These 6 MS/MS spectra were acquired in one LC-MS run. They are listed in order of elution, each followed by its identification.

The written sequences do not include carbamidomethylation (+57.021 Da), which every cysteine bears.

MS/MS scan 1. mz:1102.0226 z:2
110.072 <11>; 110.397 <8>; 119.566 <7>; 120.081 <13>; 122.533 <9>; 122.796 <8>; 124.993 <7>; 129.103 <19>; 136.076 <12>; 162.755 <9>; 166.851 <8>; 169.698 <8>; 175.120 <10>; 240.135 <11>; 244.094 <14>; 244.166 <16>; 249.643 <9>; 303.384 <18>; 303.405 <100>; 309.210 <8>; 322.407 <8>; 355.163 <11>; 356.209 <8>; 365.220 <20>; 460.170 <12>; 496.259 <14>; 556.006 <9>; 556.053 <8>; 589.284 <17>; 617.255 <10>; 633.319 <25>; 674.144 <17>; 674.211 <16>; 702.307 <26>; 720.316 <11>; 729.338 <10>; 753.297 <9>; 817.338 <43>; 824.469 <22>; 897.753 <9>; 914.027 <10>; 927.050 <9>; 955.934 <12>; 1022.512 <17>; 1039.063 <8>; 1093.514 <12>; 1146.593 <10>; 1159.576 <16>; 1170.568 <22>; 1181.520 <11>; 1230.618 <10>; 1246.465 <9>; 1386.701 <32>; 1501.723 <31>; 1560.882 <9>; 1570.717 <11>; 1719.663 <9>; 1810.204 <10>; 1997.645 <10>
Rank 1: SENEKNN[+0.9840]GVAHFLEHMAFK
How sure: confident, 99%
Modifications: deamidation on N7
Precursor error: +6.5 ppm
Matched intensity: 37%
Order taken from the database: S1-E4, K5-N6, G8-V9, F12-E14, A17-K19
Fragment ions:
110.072 <11> immonium H; 110.397 <8> ?; 119.566 <7> ?; 120.081 <13> immonium F; 122.533 <9> ?; 122.796 <8> ?; 124.993 <7> ?; 129.103 <19> y1-H2O; 136.076 <12> ?; 162.755 <9> ?; 166.851 <8> ?; 169.698 <8> ?; 175.120 <10> ?; 240.135 <11> ?; 244.094 <14> ?; 244.166 <16> ?; 249.643 <9> ?; 303.384 <18> ?; 303.405 <100> ?; 309.210 <8> ?; 322.407 <8> ?; 355.163 <11> ?; 356.209 <8> ?; 365.220 <20> y3; 460.170 <12> b4; 496.259 <14> y4; 556.006 <9> ?; 556.053 <8> ?; 589.284 <17> ?; 617.255 <10> ?; 633.319 <25> y5; 674.144 <17> ?; 674.211 <16> ?; 702.307 <26> b6; 720.316 <11> ?; 729.338 <10> ?; 753.297 <9> ?; 817.338 <43> b7; 824.469 <22> ?; 897.753 <9> ?; 914.027 <10> ?; 927.050 <9> ?; 955.934 <12> ?; 1022.512 <17> y8; 1039.063 <8> ?; 1093.514 <12> precursor-NH3++; 1146.593 <10> ?; 1159.576 <16> y9; 1170.568 <22> ?; 1181.520 <11> b11; 1230.618 <10> y10; 1246.465 <9> ?; 1386.701 <32> y12; 1501.723 <31> y13; 1560.882 <9> ?; 1570.717 <11> b14; 1719.663 <9> ?; 1810.204 <10> ?; 1997.645 <10> ?

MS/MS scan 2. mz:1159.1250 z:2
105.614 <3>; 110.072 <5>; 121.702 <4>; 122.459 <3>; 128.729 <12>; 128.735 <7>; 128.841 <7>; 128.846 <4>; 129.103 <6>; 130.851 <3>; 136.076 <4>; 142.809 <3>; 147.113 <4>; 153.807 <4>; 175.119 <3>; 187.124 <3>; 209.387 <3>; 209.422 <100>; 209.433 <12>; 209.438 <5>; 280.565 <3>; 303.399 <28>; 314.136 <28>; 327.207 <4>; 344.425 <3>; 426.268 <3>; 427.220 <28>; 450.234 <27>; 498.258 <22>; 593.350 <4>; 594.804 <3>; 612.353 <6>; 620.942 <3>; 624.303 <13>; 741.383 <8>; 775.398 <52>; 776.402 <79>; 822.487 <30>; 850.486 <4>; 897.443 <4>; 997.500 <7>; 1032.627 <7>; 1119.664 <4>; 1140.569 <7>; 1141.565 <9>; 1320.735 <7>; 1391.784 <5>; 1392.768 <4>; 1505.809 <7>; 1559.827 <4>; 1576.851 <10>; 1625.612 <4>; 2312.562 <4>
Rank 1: [+27.9949]-DLGLASGVANASNSPIPLGSLAHK
How sure: probable, 85%
Modifications: formylation on the N-terminus
Precursor error: +12.1 ppm
Matched intensity: 32%
Order taken from the database: D1-G3, S6-V8, S12-N13, P15-I16, P17-L18, G19-H23
Fragment ions:
105.614 <3> ?; 110.072 <5> immonium H; 121.702 <4> ?; 122.459 <3> ?; 128.729 <12> ?; 128.735 <7> ?; 128.841 <7> ?; 128.846 <4> ?; 129.103 <6> y1-H2O; 130.851 <3> ?; 136.076 <4> ?; 142.809 <3> ?; 147.113 <4> y1; 153.807 <4> ?; 175.119 <3> ?; 187.124 <3> ?; 209.387 <3> ?; 209.422 <100> ?; 209.433 <12> ?; 209.438 <5> ?; 280.565 <3> ?; 303.399 <28> ?; 314.136 <28> b3; 327.207 <4> ?; 344.425 <3> ?; 426.268 <3> ?; 427.220 <28> b4; 450.234 <27> ?; 498.258 <22> b5; 593.350 <4> ?; 594.804 <3> ?; 612.353 <6> y6; 620.942 <3> ?; 624.303 <13> b7-H2O; 741.383 <8> b8; 775.398 <52> ?; 776.402 <79> ?; 822.487 <30> y8; 850.486 <4> ?; 897.443 <4> ?; 997.500 <7> b11; 1032.627 <7> y10; 1119.664 <4> y11; 1140.569 <7> ?; 1141.565 <9> ?; 1320.735 <7> y13; 1391.784 <5> y14; 1392.768 <4> ?; 1505.809 <7> y15; 1559.827 <4> y16-NH3; 1576.851 <10> y16; 1625.612 <4> ?; 2312.562 <4> ?

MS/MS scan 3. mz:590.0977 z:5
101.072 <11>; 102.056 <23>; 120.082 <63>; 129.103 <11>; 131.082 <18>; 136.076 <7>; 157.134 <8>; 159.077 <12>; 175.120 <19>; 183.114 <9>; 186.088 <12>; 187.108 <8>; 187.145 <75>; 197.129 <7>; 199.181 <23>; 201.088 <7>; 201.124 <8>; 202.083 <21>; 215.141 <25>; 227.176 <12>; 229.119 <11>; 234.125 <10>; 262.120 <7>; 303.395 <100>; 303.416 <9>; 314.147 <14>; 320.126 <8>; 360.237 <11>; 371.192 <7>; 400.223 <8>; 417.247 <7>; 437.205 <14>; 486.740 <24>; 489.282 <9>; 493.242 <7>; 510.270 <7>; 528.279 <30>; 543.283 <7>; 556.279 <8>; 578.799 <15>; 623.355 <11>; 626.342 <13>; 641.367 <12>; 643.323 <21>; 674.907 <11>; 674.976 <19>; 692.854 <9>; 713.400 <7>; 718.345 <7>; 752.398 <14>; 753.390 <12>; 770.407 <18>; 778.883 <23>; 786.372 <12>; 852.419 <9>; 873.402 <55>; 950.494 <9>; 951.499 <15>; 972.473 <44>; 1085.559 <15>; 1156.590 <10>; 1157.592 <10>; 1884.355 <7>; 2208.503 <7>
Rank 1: TIGQQLELSASNFGDVEAIVSCHEGKR selected as M+1
How sure: probable, 95%
Modifications: only the fixed ones
Matched intensity: 74%
Order taken from the database: T1-I2, G3-Q4, L8-N12, G14-D15, G25-K26
Fragment ions:
101.072 <11> immonium Q; 102.056 <23> immonium E; 120.082 <63> immonium F; 129.103 <11> ?; 131.082 <18> int(SA-CO); 136.076 <7> ?; 157.134 <8> ?; 159.077 <12> int(SA); 175.120 <19> y1; 183.114 <9> int(LS-H2O); 186.088 <12> int(GQ); 187.108 <8> int(VS); 187.145 <75> a2; 197.129 <7> b2-H2O; 199.181 <23> ?; 201.088 <7> int(EA); 201.124 <8> int(LS); 202.083 <21> int(SN); 215.141 <25> b2; 227.176 <12> ?; 229.119 <11> int(VE); 234.125 <10> int(NF-CO); 262.120 <7> int(NF); 303.395 <100> ?; 303.416 <9> ?; 314.147 <14> int(GQQ); 320.126 <8> int(FGD); 360.237 <11> y3; 371.192 <7> int(QLE); 400.223 <8> b4; 417.247 <7> ?; 437.205 <14> y7++; 486.740 <24> y8++; 489.282 <9> y4; 493.242 <7> ?; 510.270 <7> b5-H2O; 528.279 <30> b5; 543.283 <7> y9++; 556.279 <8> ?; 578.799 <15> y10++; 623.355 <11> b6-H2O; 626.342 <13> y5; 641.367 <12> b6; 643.323 <21> y11++; 674.907 <11> ?; 674.976 <19> ?; 692.854 <9> y12++; 713.400 <7> ?; 718.345 <7> ?; 752.398 <14> b7-H2O; 753.390 <12> b7-NH3; 770.407 <18> b7; 778.883 <23> y14++; 786.372 <12> y6; 852.419 <9> y15++; 873.402 <55> y7; 950.494 <9> ?; 951.499 <15> ?; 972.473 <44> y8; 1085.559 <15> y9; 1156.590 <10> y10; 1157.592 <10> y10 iso1; 1884.355 <7> ?; 2208.503 <7> ?

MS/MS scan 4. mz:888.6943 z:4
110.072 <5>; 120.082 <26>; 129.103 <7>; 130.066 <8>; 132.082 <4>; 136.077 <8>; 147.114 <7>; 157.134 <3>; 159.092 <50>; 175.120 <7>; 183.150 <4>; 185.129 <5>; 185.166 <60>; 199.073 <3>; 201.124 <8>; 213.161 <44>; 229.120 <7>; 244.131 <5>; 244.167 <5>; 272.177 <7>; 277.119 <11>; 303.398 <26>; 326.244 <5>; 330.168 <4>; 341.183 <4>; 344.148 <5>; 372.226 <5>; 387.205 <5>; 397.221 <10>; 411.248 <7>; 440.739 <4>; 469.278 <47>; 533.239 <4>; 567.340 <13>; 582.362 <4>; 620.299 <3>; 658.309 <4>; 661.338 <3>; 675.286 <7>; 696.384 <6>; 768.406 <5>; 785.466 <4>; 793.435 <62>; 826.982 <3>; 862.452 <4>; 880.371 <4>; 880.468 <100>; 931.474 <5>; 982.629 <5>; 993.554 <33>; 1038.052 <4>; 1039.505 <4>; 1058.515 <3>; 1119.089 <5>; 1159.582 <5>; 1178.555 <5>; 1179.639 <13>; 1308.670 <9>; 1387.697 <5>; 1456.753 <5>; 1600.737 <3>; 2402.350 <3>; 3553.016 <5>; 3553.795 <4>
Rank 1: LVLDDGSASSATGDIHGNIDGVFEWISPEGVHVR selected as M+2
How sure: probable, 85%
Modifications: none
Matched intensity: 66%
Order taken from the database: L1-V2, D4-F23, G30-V31, H32-V33
Fragment ions:
110.072 <5> immonium H; 120.082 <26> immonium F; 129.103 <7> ?; 130.066 <8> ?; 132.082 <4> ?; 136.077 <8> ?; 147.114 <7> ?; 157.134 <3> ?; 159.092 <50> immonium W; 175.120 <7> y1; 183.150 <4> ?; 185.129 <5> ?; 185.166 <60> a2; 199.073 <3> ?; 201.124 <8> int(IS); 213.161 <44> b2; 229.120 <7> int(LD); 244.131 <5> ?; 244.167 <5> ?; 272.177 <7> ?; 277.119 <11> int(FE); 303.398 <26> ?; 326.244 <5> b3; 330.168 <4> ?; 341.183 <4> ?; 344.148 <5> int(LDD); 372.226 <5> ?; 387.205 <5> int(WIS); 397.221 <10> y7++; 411.248 <7> y3; 440.739 <4> y8++; 469.278 <47> ?; 533.239 <4> ?; 567.340 <13> y5; 582.362 <4> ?; 620.299 <3> ?; 658.309 <4> ?; 661.338 <3> ?; 675.286 <7> ?; 696.384 <6> y6; 768.406 <5> ?; 785.466 <4> ?; 793.435 <62> y7; 826.982 <3> ?; 862.452 <4> y8-H2O; 880.371 <4> ?; 880.468 <100> y8; 931.474 <5> ?; 982.629 <5> ?; 993.554 <33> y9; 1038.052 <4> ?; 1039.505 <4> ?; 1058.515 <3> ?; 1119.089 <5> ?; 1159.582 <5> ?; 1178.555 <5> ?; 1179.639 <13> y10; 1308.670 <9> y11; 1387.697 <5> ?; 1456.753 <5> ?; 1600.737 <3> ?; 2402.350 <3> ?; 3553.016 <5> ?; 3553.795 <4> ?

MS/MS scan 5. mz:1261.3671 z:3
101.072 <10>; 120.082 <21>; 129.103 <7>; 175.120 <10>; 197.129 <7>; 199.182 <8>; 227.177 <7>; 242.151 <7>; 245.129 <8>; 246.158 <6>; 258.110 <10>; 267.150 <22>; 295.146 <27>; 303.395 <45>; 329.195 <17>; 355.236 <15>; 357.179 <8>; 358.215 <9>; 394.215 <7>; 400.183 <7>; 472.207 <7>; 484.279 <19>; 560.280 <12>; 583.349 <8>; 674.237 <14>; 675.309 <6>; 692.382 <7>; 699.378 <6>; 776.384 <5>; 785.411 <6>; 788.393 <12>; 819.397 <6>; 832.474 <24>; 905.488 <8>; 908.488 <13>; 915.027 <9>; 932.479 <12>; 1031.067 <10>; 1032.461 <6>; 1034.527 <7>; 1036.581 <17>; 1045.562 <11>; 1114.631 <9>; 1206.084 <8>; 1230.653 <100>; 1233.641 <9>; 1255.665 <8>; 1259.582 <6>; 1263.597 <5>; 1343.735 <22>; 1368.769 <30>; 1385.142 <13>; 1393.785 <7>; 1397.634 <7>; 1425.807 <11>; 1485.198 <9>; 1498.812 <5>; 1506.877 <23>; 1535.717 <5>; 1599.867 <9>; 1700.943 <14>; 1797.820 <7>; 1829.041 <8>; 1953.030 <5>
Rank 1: LLQEVDSFIPTPVRELDKPFLLPVENVYSIPGR selected as M+1
How sure: confident, 99%
Modifications: none
Matched intensity: 52%
Order taken from the database: D6-S7, P10-D17, P19-L21, P23-V24, N26-V27, Y28-I30, P31-G32
Fragment ions:
101.072 <10> immonium Q; 120.082 <21> immonium F; 129.103 <7> ?; 175.120 <10> y1; 197.129 <7> int(PV); 199.182 <8> a2; 227.177 <7> b2; 242.151 <7> int(LQ); 245.129 <8> int(PF); 246.158 <6> ?; 258.110 <10> int(QE); 267.150 <22> ?; 295.146 <27> ?; 303.395 <45> ?; 329.195 <17> y3; 355.236 <15> b3; 357.179 <8> int(QEV); 358.215 <9> int(FIP); 394.215 <7> ?; 400.183 <7> ?; 472.207 <7> int(QEVD); 484.279 <19> b4; 560.280 <12> ?; 583.349 <8> b5; 674.237 <14> ?; 675.309 <6> ?; 692.382 <7> y6; 699.378 <6> ?; 776.384 <5> ?; 785.411 <6> b7; 788.393 <12> ?; 819.397 <6> ?; 832.474 <24> ?; 905.488 <8> y8; 908.488 <13> ?; 915.027 <9> y16++; 932.479 <12> b8; 1031.067 <10> ?; 1032.461 <6> ?; 1034.527 <7> y9; 1036.581 <17> ?; 1045.562 <11> b9; 1114.631 <9> ?; 1206.084 <8> ?; 1230.653 <100> y11; 1233.641 <9> ?; 1255.665 <8> ?; 1259.582 <6> ?; 1263.597 <5> ?; 1343.735 <22> y12; 1368.769 <30> y24++; 1385.142 <13> ?; 1393.785 <7> ?; 1397.634 <7> ?; 1425.807 <11> ?; 1485.198 <9> ?; 1498.812 <5> ?; 1506.877 <23> ?; 1535.717 <5> ?; 1599.867 <9> y28++; 1700.943 <14> y15; 1797.820 <7> ?; 1829.041 <8> y16; 1953.030 <5> b17

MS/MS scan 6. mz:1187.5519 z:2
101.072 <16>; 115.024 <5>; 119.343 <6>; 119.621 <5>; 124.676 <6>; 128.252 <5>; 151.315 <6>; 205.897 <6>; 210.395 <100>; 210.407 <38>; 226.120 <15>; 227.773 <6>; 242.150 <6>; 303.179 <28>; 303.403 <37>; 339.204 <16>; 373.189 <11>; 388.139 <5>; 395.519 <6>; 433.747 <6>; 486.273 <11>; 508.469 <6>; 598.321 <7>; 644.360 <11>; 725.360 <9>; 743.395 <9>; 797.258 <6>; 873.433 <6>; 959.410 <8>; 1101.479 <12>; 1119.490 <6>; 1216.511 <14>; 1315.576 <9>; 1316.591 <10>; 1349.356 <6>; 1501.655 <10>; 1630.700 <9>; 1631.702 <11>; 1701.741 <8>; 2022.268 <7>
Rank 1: FPQLWAEWVDAACAFYDQR selected as M+1
How sure: confident, 99%
Modifications: only the fixed ones
Matched intensity: 38%
Order taken from the database: F1-Q3, C13-D17, Q18-R19
Fragment ions:
101.072 <16> immonium Q; 115.024 <5> ?; 119.343 <6> ?; 119.621 <5> ?; 124.676 <6> ?; 128.252 <5> ?; 151.315 <6> ?; 205.897 <6> ?; 210.395 <100> ?; 210.407 <38> ?; 226.120 <15> ?; 227.773 <6> ?; 242.150 <6> ?; 303.179 <28> y2; 303.403 <37> ?; 339.204 <16> int(PQL); 373.189 <11> b3; 388.139 <5> ?; 395.519 <6> ?; 433.747 <6> ?; 486.273 <11> b4; 508.469 <6> ?; 598.321 <7> ?; 644.360 <11> ?; 725.360 <9> int(PQLWAE); 743.395 <9> b6; 797.258 <6> ?; 873.433 <6> ?; 959.410 <8> y7; 1101.479 <12> y9; 1119.490 <6> ?; 1216.511 <14> y10; 1315.576 <9> y11; 1316.591 <10> y11 iso1; 1349.356 <6> ?; 1501.655 <10> y12; 1630.700 <9> y13; 1631.702 <11> y13 iso1; 1701.741 <8> y14; 2022.268 <7> ?

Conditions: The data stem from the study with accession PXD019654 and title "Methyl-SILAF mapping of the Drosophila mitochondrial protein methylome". Species sampled: Drosophila melanogaster. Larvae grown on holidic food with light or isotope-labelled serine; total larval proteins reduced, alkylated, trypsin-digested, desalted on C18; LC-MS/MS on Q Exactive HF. Enzyme used for proteolysis: trypsin. Fragmented by HCD.